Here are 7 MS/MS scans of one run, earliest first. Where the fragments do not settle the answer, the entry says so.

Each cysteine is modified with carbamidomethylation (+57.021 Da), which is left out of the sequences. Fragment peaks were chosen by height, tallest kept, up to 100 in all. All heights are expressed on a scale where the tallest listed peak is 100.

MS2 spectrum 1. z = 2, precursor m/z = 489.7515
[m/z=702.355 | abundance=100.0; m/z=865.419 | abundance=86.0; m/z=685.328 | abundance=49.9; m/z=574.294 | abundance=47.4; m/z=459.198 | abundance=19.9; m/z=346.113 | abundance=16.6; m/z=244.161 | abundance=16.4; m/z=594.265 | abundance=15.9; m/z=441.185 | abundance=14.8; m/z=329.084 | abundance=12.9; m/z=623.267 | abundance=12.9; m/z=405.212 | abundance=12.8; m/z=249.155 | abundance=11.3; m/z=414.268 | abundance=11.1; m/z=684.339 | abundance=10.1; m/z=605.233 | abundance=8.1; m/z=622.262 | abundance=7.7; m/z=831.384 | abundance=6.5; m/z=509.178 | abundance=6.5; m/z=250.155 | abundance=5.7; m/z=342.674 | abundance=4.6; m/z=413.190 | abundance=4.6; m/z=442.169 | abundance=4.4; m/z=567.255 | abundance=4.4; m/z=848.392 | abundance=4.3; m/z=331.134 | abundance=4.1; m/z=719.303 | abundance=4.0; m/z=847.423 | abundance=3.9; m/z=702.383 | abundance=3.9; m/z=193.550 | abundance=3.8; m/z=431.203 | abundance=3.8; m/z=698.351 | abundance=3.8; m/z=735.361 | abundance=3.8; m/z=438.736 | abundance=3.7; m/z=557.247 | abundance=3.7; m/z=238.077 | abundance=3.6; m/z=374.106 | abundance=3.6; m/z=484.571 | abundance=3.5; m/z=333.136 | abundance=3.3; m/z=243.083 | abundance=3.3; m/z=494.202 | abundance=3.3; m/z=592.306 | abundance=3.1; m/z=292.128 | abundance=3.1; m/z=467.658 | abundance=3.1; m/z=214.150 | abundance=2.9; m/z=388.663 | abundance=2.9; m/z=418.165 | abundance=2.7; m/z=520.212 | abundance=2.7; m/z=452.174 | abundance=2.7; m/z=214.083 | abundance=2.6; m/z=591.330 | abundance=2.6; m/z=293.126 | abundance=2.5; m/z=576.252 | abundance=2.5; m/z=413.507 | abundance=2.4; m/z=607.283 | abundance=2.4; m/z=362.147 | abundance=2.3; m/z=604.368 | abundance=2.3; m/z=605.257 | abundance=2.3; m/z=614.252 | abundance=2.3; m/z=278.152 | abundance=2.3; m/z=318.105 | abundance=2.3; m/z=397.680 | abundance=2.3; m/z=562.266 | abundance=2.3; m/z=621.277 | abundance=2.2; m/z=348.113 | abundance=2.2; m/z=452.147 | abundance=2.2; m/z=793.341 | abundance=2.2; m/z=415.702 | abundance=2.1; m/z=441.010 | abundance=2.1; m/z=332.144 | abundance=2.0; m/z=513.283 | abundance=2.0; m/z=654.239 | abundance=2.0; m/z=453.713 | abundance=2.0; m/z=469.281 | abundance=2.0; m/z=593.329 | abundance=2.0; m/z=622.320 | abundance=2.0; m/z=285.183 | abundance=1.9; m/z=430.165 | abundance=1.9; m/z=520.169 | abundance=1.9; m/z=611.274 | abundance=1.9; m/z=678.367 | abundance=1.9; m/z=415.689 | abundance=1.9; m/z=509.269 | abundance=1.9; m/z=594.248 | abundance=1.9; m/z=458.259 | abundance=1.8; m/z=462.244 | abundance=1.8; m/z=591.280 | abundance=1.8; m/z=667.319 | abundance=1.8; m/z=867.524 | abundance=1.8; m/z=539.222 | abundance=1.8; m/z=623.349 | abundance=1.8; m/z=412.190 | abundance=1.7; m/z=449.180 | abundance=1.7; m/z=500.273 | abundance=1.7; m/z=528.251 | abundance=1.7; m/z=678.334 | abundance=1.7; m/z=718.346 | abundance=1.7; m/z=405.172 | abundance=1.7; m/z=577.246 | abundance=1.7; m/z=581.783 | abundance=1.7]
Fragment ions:
244.161	y2 +PK
414.268	y4 +GL
574.294	y5 +C
702.355	y6 +Q
865.419	y7 +Y
405.212	b3 +IYQ
622.262	b5 +CG
685.328	y6-NH3
848.392	y7-NH3
605.233	b5-NH3
249.155	a2
594.265	a5
292.128	int. YQ
346.113	int. QCG
459.198	int. QCGL
509.178	int. YQCG
Sequence: IYQCGLPK, probability 99%
Calculated monoisotopic mass: 977.5004 Da | Explained intensity: 61% | Bonds covered: 6 of 7 | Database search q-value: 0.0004 | Measured neutral mass: 977.488 Da

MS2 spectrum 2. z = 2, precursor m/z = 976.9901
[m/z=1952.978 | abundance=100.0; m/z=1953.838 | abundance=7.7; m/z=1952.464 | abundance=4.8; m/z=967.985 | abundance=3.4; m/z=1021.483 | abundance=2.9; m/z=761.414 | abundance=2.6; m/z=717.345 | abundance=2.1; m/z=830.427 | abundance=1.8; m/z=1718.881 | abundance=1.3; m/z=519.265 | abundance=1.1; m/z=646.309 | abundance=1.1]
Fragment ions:
1718.881	y17
761.414	b7
967.985	prec-H2O++
1952.978	prec
Sequence: YALADKVTAGEDSITVDGK, probability 60%
Measured neutral mass: 1951.966 Da

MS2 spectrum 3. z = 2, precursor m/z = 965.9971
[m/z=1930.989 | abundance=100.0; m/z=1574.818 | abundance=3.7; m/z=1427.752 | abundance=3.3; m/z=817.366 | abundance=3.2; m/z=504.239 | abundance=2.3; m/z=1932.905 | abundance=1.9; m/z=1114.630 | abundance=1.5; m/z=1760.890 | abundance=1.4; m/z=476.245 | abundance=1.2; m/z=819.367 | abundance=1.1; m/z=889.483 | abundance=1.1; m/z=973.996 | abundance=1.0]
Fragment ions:
889.483	y8
1114.630	y10 +PK
1427.752	y13 +PTD
1574.818	y14 +F
1760.890	y16 +AD
504.239	b5
817.366	b8 +PTD
476.245	a5
1930.989	prec
Sequence: IGADFPTDPKEQLMGAIK, probability 90%
Calculated monoisotopic mass: 1929.9870 Da | Explained intensity: 97% | Bonds covered: 5 of 17 | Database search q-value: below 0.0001 | Measured neutral mass: 1929.980 Da

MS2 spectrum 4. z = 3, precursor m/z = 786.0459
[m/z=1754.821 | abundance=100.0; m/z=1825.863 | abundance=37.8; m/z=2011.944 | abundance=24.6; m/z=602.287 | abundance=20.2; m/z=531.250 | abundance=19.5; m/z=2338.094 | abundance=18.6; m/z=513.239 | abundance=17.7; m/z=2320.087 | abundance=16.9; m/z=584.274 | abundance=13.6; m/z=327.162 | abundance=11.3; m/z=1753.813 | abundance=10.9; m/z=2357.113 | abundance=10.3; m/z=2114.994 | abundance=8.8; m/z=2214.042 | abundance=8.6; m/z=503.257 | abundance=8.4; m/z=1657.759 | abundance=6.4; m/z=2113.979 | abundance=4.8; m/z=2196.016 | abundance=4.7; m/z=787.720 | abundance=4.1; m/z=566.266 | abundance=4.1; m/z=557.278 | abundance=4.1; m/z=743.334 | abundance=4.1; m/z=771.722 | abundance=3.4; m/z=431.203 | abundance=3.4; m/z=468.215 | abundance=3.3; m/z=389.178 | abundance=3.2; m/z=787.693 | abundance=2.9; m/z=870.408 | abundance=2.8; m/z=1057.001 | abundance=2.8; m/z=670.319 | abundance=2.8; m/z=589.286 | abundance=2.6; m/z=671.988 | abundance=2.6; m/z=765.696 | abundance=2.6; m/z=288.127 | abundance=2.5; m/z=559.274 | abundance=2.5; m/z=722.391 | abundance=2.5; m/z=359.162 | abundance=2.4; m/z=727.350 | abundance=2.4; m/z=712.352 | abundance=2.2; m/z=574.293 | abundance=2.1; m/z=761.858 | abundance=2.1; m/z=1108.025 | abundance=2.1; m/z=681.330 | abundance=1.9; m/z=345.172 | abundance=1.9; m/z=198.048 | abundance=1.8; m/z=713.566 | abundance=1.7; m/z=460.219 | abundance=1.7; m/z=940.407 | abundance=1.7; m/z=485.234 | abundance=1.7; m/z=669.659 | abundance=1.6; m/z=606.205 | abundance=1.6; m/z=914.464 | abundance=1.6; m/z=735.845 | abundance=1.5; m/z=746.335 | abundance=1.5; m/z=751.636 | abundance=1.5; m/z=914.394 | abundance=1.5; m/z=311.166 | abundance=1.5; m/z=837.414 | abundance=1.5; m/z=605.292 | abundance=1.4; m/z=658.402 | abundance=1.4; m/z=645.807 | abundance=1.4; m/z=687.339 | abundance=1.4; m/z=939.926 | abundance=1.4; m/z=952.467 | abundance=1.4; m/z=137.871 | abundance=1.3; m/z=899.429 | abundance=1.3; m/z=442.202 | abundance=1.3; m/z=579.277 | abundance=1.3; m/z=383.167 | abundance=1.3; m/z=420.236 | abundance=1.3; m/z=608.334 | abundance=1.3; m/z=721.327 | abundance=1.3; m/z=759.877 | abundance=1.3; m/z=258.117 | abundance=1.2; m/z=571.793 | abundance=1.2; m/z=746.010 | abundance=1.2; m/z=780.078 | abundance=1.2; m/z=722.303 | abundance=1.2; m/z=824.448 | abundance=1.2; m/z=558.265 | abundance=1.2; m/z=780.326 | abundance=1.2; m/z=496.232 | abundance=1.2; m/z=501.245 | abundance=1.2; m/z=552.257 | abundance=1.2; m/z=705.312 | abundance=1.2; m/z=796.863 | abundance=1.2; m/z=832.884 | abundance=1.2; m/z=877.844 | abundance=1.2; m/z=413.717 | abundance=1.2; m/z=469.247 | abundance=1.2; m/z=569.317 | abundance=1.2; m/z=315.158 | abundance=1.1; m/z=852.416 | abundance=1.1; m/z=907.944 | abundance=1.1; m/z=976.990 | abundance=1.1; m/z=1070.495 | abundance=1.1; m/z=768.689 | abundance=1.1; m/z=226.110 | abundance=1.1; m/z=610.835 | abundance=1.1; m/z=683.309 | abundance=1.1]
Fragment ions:
557.278	y4
824.448	y7 +IGP
1657.759	y15
1754.821	y16 +P
1825.863	y17 +A
2011.944	y18 +W
1057.001	y19++ +T
2214.042	y20 +T
345.172	b4
531.250	b5 +W
602.287	b6 +A
469.247	y8-H2O++
2196.016	y20-H2O
327.162	b4-H2O
513.239	b5-H2O
584.274	b6-H2O
681.330	b7-H2O
503.257	a5
574.293	a6
389.178	int. TTW
460.219	int. ATTW
Sequence: AATTWAPPAAYQDGMIGPHWSK, probability 90%
Calculated monoisotopic mass: 2355.1106 Da | Explained intensity: 60% | Bonds covered: 8 of 21 | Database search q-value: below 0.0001 | Measured neutral mass: 2355.116 Da

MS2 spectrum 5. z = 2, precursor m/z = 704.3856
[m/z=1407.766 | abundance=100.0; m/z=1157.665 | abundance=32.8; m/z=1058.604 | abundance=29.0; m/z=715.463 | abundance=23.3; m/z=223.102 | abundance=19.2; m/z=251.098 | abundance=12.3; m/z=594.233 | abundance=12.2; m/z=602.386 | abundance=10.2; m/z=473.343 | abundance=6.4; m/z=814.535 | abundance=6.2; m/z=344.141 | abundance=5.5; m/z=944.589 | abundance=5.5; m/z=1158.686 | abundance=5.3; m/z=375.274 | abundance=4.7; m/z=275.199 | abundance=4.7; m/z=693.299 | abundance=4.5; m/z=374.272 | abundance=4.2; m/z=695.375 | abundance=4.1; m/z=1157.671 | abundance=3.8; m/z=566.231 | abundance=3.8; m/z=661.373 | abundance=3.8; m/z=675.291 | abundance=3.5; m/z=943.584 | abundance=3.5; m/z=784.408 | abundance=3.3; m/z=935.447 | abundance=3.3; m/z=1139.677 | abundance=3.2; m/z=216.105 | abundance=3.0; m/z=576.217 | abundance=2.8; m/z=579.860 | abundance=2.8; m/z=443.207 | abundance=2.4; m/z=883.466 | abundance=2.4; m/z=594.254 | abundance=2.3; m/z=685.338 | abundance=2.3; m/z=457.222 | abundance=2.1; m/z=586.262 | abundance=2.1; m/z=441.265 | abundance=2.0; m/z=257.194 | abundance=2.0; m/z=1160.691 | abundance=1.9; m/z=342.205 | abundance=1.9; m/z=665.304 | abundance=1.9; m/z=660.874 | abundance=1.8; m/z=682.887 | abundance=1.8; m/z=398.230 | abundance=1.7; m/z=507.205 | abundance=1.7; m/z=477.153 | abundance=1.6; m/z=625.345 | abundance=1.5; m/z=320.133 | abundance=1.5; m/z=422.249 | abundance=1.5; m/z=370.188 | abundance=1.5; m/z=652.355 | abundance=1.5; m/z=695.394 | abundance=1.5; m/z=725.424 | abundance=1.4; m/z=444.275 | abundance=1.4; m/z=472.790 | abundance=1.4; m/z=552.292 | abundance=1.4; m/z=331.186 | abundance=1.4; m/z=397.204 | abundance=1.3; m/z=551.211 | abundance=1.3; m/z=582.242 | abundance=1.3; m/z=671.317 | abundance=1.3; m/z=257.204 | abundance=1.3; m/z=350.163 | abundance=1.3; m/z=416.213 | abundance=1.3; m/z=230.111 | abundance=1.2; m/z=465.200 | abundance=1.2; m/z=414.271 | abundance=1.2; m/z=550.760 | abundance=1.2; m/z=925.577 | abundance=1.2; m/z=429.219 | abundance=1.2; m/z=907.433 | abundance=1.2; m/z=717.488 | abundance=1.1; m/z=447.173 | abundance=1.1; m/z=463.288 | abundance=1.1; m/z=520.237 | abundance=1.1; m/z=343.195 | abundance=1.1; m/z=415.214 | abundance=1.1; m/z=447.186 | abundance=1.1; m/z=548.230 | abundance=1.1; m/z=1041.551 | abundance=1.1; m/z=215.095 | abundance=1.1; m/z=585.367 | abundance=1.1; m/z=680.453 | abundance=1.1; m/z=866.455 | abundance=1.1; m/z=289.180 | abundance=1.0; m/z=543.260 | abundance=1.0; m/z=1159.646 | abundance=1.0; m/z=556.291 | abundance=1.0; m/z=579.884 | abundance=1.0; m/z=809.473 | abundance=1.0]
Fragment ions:
374.272	y3 +VKK
473.343	y4 +V
602.386	y5 +E
715.463	y6 +L
814.535	y7 +V
943.584	y8 +E
1058.604	y9 +D
1157.671	y10 +V
660.874	y11++ +Y
251.098	b2 +SY
350.163	b3 +V
465.200	b4 +D
594.233	b5 +E
693.299	b6 +V
935.447	b8 +LE
257.194	y2-H2O
585.367	y5-NH3
925.577	y8-H2O
463.288	y8-H2O++
1139.677	y10-H2O
652.355	y11-NH3++
447.186	b4-H2O
576.217	b5-H2O
675.291	b6-H2O
223.102	a2
907.433	a8
695.394	prec-H2O++
1407.766	prec
344.141	int. VDE
441.265	int. VLEV
507.205	int. YVDE
Sequence: SYVDEVLEVVKK, probability 99%
Calculated monoisotopic mass: 1406.7657 Da | Explained intensity: 66% | Bonds covered: 9 of 11 | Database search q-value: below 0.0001 | Measured neutral mass: 1406.757 Da

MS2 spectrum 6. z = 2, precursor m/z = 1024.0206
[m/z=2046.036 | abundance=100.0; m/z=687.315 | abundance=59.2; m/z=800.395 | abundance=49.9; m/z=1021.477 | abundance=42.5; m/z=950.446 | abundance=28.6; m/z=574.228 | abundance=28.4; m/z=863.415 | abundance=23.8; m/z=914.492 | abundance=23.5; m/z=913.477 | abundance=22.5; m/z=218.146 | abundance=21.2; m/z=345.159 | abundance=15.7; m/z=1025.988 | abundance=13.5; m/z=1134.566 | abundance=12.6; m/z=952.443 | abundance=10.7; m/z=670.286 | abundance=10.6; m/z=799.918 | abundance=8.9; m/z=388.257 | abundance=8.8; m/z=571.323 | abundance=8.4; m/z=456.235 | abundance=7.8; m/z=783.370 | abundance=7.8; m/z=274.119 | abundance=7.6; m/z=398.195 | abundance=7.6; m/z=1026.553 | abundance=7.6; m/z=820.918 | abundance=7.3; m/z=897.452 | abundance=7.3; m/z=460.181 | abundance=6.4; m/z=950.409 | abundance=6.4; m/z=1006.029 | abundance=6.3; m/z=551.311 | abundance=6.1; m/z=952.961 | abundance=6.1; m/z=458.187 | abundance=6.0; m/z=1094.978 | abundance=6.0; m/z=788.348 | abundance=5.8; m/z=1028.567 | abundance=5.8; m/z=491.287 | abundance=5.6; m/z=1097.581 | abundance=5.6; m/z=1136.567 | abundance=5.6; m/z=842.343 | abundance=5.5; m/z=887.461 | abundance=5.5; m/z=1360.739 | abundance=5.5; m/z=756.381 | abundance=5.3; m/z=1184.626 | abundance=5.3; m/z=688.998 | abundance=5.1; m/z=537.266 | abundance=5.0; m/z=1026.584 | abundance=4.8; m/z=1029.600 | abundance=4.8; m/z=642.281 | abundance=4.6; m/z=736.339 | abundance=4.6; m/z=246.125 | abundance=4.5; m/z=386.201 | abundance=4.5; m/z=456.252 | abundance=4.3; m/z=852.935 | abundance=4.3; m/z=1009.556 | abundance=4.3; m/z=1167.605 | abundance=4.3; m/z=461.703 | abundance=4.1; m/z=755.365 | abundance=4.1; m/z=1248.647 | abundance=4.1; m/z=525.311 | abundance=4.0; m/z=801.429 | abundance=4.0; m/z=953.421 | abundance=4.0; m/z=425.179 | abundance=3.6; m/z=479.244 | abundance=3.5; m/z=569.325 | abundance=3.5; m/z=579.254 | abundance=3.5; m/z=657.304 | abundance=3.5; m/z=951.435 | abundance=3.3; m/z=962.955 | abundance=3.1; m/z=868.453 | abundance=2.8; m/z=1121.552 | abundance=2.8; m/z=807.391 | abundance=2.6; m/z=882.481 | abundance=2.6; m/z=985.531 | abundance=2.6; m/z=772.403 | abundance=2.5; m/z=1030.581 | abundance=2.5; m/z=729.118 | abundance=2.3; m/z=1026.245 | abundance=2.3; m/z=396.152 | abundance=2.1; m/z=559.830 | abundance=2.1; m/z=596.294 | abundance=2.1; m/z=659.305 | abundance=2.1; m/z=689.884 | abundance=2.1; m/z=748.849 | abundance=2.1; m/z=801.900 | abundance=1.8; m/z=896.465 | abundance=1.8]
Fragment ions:
218.146	y2 +AK
863.415	y9
950.446	y10 +S
1021.477	y11 +A
1134.566	y12 +I
1360.739	y14 +II
887.461	y18++
274.119	b2 +CI
345.159	b3 +A
574.228	b5 +ND
687.315	b6 +I
800.395	b7 +I
913.477	b8 +I
1026.553	b9 +I
1097.581	b10 +A
1184.626	b11 +S
670.286	b6-NH3
783.370	b7-NH3
896.465	b8-NH3
1009.556	b9-NH3
1167.605	b11-NH3
246.125	a2
772.403	a7
Sequence: CIANDIIIIASGCSAQAAAK, probability 99%
Calculated monoisotopic mass: 2046.0238 Da | Explained intensity: 48% | Bonds covered: 10 of 19 | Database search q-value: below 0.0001 | Measured neutral mass: 2046.027 Da

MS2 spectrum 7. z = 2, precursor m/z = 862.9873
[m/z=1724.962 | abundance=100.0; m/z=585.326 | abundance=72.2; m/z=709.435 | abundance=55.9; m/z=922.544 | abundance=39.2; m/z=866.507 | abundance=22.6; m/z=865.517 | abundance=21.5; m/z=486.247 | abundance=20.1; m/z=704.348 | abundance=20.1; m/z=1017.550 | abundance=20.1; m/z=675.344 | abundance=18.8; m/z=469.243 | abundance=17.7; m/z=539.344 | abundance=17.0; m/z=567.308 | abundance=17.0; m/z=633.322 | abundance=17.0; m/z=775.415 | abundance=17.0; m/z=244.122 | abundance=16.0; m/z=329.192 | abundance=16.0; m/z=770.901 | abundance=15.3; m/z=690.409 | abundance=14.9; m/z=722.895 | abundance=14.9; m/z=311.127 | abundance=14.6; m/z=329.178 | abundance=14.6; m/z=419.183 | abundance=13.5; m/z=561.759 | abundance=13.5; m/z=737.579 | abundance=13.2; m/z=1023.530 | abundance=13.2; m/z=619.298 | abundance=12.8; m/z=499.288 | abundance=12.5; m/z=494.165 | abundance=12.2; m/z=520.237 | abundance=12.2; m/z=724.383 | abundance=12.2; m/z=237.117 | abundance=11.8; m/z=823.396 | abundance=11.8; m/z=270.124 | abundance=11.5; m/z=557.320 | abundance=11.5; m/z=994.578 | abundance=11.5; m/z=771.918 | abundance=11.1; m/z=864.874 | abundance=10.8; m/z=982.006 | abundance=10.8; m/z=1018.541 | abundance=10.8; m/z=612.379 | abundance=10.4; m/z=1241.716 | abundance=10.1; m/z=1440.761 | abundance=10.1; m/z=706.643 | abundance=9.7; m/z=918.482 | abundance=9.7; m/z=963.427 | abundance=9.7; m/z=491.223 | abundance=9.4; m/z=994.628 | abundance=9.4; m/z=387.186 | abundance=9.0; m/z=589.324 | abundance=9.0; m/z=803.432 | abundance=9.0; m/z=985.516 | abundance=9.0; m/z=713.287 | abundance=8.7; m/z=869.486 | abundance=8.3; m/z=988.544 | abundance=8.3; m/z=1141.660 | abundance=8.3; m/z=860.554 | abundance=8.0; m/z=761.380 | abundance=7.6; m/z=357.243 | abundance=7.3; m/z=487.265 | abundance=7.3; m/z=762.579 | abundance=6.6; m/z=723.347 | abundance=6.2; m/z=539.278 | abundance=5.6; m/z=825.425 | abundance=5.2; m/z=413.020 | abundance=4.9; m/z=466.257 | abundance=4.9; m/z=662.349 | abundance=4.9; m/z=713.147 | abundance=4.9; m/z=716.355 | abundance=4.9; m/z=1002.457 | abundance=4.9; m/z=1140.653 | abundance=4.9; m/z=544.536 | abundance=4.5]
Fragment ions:
329.192	y3 +PGR
612.379	y6 +LGI
709.435	y7 +P
865.517	y9 +GV
922.544	y10 +G
1140.653	y12 +FA
486.247	b5
585.326	b6 +V
803.432	b8 +FA
567.308	b6-H2O
1724.962	prec
387.186	int. GDTI
Sequence: VGDTIVFAGGVPLGIPGR, probability 90%
Calculated monoisotopic mass: 1723.9621 Da | Explained intensity: 36% | Bonds covered: 7 of 17 | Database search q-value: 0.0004 | Measured neutral mass: 1723.960 Da

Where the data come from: Enzyme: trypsin.